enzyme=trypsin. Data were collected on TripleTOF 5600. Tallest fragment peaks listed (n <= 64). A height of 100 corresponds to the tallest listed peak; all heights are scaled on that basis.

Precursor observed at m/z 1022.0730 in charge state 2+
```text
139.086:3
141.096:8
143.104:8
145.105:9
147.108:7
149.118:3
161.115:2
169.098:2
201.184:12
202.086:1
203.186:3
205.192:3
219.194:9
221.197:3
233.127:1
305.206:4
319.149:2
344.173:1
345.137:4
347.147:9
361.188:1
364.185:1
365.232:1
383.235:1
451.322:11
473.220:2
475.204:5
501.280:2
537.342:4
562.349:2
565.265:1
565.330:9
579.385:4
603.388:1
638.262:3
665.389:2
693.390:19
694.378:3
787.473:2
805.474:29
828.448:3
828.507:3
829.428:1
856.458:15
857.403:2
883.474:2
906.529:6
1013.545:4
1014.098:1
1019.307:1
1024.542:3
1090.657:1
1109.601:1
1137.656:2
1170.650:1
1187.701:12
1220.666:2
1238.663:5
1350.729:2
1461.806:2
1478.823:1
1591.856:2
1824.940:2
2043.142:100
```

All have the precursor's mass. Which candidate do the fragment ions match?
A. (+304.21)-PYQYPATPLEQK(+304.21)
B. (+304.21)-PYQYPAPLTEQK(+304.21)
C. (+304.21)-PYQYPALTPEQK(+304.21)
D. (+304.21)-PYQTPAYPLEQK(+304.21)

(C)
Series b and y, matched ions: 9 for A, 9 for B, 12 for C and 5 for D.

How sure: almost certain
Ions assigned:
ion	m/z
y1	451.32
a2	537.34
y2-NH3	562.35
b2	565.33
y2	579.39
a3	665.39
b3	693.39
y4-H2O	787.47
y4	805.47
b4	856.46
y5	906.53
parent-NH3(2+)	1013.55
b6	1024.54
y7	1090.66
y8-NH3	1170.65
y8	1187.70
b8-H2O	1220.67
b8	1238.66
y10-NH3	1461.81
y10	1478.82
parent	2043.14